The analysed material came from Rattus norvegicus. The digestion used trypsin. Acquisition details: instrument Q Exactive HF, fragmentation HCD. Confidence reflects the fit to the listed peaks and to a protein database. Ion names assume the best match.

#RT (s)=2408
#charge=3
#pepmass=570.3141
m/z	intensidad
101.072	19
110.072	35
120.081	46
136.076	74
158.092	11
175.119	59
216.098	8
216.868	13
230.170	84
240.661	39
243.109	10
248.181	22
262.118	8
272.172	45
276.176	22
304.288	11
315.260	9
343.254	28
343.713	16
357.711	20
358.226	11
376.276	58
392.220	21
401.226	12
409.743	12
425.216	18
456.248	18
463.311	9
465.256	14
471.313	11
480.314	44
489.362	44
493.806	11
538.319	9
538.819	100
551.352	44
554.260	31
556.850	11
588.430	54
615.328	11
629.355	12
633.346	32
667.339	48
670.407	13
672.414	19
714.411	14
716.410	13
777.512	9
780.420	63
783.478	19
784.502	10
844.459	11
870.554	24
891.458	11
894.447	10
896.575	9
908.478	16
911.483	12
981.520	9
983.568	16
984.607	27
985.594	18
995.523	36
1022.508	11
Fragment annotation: 175.119 y1, 425.216 y3, 554.260 y4, 667.339 y5, 780.420 y6, 908.478 y7, 995.523 y8, 343.254 b1, 480.314 b2, 240.661 b2^2, 551.352 b3, 276.176 b3^2, 714.411 b4, 357.711 b4^2, 401.226 b5^2, 465.256 b6^2, 158.092 y1-NH3, 891.458 y7-NH3, 392.220 b5-H2O^2, 911.483 b6-H2O, 456.248 b6-H2O^2, 315.260 a1, 216.098 internal SQ, 101.072 immonium Q, 110.072 immonium H, 136.076 immonium Y, 230.170 intact tag
Best candidate: (+229.16)-IHAYSQLLESYR
Certainty: high, 99%
Not ruled out: nothing close
Mods: a TMT 6/10/11-plex tag on the N-terminus
Elemental formula: C75[13C]4H122N19[15N]O22
Monoisotopic mass: 1707.9147 Da
Precursor error: +3.4 ppm
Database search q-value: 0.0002
Protein match: 26S proteasome non-ATPase regulatory subunit 6 (Psmd6, Q6PCT9)
Position in protein: 301-312
Residues whose order the peaks leave open: S10-Y11